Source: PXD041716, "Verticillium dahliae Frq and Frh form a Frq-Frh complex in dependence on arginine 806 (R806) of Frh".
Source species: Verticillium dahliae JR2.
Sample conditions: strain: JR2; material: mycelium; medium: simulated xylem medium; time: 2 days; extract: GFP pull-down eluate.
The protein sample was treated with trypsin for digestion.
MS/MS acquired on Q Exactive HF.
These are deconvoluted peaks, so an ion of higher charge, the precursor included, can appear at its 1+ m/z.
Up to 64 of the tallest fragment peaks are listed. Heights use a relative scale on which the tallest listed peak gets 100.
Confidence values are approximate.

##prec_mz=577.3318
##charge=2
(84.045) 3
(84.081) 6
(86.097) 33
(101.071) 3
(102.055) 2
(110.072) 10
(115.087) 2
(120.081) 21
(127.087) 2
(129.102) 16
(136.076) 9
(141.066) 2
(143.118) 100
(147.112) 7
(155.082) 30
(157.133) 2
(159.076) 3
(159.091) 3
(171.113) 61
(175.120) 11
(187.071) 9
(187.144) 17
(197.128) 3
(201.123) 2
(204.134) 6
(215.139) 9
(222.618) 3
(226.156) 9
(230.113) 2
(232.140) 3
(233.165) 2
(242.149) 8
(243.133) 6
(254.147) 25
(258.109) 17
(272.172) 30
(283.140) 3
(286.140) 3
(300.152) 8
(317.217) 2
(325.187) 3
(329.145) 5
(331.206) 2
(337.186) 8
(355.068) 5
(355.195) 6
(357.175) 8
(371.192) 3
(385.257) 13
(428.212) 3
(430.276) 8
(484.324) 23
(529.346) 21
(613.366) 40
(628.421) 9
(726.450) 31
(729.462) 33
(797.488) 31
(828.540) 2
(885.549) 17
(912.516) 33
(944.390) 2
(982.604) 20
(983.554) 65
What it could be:
1. AVADALEVIPR (confident)
Precursor mass error: -1.1 ppm | Share of listed intensity explained: 62% | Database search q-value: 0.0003 | From protein: T-complex protein 1 subunit gamma (BJF96_g6228, A0A2J8FCX8) | Taxon: Verticillium dahliae
Fragment assignments: 175.120 -> y1, 272.172 -> y2, 385.257 -> y3, 484.324 -> y4, 613.366 -> y5, 726.450 -> y6, 797.488 -> y7, 912.516 -> y8, 983.554 -> y9, 171.113 -> b2, 242.149 -> b3, 357.175 -> b4, 428.212 -> b5, 143.118 -> a2, 159.076 -> AD-CO internal, 187.071 -> AD internal, 215.139 -> LE-CO internal, 243.133 -> LE internal, 258.109 -> ADA internal, 286.140 -> VAD internal, 300.152 -> DAL internal, 371.192 -> ADAL internal, 84.045 -> Imm-E-H2O, 86.097 -> Imm-L/I, 102.055 -> Imm-E